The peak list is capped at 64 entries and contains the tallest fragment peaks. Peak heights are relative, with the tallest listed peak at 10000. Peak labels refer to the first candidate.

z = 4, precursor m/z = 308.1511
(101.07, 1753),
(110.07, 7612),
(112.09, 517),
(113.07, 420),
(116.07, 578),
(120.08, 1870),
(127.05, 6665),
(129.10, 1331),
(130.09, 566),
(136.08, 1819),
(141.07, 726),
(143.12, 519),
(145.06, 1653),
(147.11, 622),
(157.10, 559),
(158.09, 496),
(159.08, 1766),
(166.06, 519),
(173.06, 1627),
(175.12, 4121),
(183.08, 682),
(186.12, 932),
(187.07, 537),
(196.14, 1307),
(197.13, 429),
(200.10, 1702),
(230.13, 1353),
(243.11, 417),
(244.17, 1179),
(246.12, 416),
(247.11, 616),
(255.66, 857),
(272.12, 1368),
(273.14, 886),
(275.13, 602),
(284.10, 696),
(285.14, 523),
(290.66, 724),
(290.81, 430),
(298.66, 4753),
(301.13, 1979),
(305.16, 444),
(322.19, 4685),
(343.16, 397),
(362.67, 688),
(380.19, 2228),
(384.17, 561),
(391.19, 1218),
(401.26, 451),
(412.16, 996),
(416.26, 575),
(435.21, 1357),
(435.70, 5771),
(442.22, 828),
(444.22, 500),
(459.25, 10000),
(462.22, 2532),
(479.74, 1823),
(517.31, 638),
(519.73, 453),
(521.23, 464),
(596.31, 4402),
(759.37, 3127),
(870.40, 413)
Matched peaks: 175.12 y1 | 322.19 y2 | 459.25 y3 | 230.13 y3(2+) | 596.31 y4 | 298.66 y4(2+) | 759.37 y5 | 380.19 y5(2+) | 444.22 y6(2+) | 479.74 y7(2+) | 157.10 b2 | 272.12 b3 | 343.16 b4 | 158.09 y1-17 | 305.16 y2-17 | 442.22 y3-17 | 870.40 y6-17 | 435.70 y6-17(2+) | 519.73 b9-17(2+) | 129.10 a2 | 145.06 GD-28 internal | 159.08 DA-28 internal | 173.06 GD internal | 187.07 DA internal | 200.10 AQ internal | 273.14 YH-28 internal | 275.13 HH internal | 285.14 HF internal | 301.13 YH internal | 101.07 imm. Q | 110.07 imm. H | 112.09 imm. R-17 | 120.08 imm. F | 136.08 imm. Y
Interpretation: VGDAQYHHFR
Confidence in the match: near certain, 99%
Also possible: n/a
Molecular formula: C55H76N18O15
Error: +1.2 ppm
Explained intensity: 72%
Bonds covered: 8 of 9

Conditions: Sample source (organism): Homo sapiens. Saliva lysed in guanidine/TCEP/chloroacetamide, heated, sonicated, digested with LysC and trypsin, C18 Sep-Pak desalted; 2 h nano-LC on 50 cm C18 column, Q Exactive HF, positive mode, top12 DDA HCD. Frag. method: HCD.